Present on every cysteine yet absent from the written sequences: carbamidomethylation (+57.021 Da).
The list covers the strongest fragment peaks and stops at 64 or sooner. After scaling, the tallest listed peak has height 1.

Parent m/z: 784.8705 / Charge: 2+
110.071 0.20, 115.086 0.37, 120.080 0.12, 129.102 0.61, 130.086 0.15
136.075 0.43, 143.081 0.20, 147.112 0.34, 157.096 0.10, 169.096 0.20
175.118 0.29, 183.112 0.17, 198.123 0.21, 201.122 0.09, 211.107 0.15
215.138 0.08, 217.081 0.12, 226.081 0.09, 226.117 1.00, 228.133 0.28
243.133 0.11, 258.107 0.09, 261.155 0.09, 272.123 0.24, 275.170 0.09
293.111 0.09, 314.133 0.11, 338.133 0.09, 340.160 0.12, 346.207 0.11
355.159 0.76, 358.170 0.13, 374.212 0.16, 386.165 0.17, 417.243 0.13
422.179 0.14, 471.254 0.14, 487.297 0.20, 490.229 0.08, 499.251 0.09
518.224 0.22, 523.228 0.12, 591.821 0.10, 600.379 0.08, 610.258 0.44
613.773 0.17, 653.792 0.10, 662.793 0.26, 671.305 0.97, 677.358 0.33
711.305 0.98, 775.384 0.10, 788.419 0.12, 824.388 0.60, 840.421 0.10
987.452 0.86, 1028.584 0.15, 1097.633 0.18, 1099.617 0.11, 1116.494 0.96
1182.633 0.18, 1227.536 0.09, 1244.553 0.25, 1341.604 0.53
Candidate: LNPQEYLTSTSCR, confident
PTMs: only the fixed ones; Chemical formula: C65H105N19O24S; Explained intensity: 62%; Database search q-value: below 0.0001; From protein: SWI/SNF related, matrix associated, actin dependent regulator of chromatin subfamily c member 2 (smarcc1a, A0A671UVZ3); Location: 495-507; Neutral mass: 1567.726 Da; Residues whose order the peaks leave open: L1-N2, S11-C12
Fragment matches:
| m/z | ion |
|---|---|
| 175.118 | y1 |
| 422.179 | y3 |
| 523.228 | y4 |
| 610.258 | y5 |
| 711.305 | y6 |
| 824.388 | y7 |
| 987.452 | y8 |
| 1116.494 | y9 |
| 1244.553 | y10 |
| 1341.604 | y11 |
| 671.305 | y11 2+ |
| 228.133 | b2 |
| 1227.536 | y10-NH3 |
| 613.773 | y10-H2O 2+ |
| 662.793 | y11-NH3 2+ |
| 211.107 | b2-NH3 |
| 840.421 | b7-H2O |
| 198.123 | int. PQ-CO |
| 215.138 | int. LT |
| 226.117 | int. PQ |
| 258.107 | int. QE |
| 293.111 | int. EY |
| 340.160 | int. NPQ |
| 355.159 | int. PQE |
| 518.224 | int. PQEY |
| 136.075 | Imm-Y |

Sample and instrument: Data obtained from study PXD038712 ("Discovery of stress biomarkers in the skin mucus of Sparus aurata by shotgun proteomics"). The analysed material came from Sparus aurata. Experimental condition: material: skin mucus; treatment: hypoxia. The proteins were cleaved with trypsin. MS instrument: Q Exactive.